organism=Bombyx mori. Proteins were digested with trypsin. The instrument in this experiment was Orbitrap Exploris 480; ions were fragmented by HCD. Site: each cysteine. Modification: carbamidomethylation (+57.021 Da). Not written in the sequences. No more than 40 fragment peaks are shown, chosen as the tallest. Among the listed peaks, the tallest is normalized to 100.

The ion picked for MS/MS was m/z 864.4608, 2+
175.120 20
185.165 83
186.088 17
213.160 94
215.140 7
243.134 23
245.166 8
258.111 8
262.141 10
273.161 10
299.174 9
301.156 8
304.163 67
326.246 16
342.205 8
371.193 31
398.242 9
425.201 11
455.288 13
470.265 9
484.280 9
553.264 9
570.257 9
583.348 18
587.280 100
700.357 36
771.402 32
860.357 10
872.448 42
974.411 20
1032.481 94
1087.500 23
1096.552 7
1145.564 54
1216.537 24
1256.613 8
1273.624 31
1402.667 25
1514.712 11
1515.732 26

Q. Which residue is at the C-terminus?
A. Arginine (R).

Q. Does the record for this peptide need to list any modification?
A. Modifications to report: none.

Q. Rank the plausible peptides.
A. IVLEQLCTALPADER [probable, 90%]

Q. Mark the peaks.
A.
- 175.120: y1
- 304.163: y2
- 587.280: y5
- 700.357: y6
- 771.402: y7
- 872.448: y8
- 1032.481: y9
- 1145.564: y10
- 1273.624: y11
- 1402.667: y12
- 213.160: b2
- 326.246: b3
- 455.288: b4
- 583.348: b5
- 570.257: y5-NH3
- 185.165: a2
- 215.140: internal-LE-CO
- 243.134: internal-LE
- 258.111: internal-EQ
- 342.205: internal-VLE
- 371.193: internal-LEQ
- 470.265: internal-VLEQ
- 484.280: internal-LEQL

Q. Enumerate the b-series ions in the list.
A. b2, b3, b4 and b5.

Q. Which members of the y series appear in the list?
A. y1, y2, y5, y6, y7, y8, y9, y10, y11 and y12.

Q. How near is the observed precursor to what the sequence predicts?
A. theoretical_mz=864.4535; error=+8.5 ppm.